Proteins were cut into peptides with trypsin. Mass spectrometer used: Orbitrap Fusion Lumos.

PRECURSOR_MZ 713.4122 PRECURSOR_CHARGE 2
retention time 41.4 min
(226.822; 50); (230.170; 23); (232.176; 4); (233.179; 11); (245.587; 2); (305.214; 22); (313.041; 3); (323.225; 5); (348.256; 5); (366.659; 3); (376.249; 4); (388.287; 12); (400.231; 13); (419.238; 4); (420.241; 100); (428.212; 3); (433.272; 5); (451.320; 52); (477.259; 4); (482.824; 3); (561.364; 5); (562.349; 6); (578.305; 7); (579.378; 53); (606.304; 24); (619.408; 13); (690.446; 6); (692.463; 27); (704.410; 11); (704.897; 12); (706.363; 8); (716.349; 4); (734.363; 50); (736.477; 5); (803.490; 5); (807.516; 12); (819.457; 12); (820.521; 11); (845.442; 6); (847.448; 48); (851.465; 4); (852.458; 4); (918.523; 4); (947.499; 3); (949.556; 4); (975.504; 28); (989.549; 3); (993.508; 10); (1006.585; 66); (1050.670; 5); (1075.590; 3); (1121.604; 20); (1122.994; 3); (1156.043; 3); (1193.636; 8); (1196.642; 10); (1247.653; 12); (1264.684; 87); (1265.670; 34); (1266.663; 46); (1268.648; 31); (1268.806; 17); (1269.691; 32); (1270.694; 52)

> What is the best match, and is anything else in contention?
(tmtpro)-N(deam)GEQIQK(tmtpro) 99%

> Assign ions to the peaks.
y1: 451.320
y2: 579.378
y3: 692.463
y4: 820.521
y5: 949.556
y6: 1006.585
b1: 420.241
b2: 477.259
b3: 606.304
b4: 734.363
b5: 847.448
b6: 975.504
y2-H2O: 561.364
y2-NH3: 562.349
y4-NH3: 803.490
b4-H2O: 716.349
a3: 578.305
a5: 819.457
p-H2O++: 704.410
p-NH3++: 704.897
internal GEQI: 428.212
cleaved tag: 305.214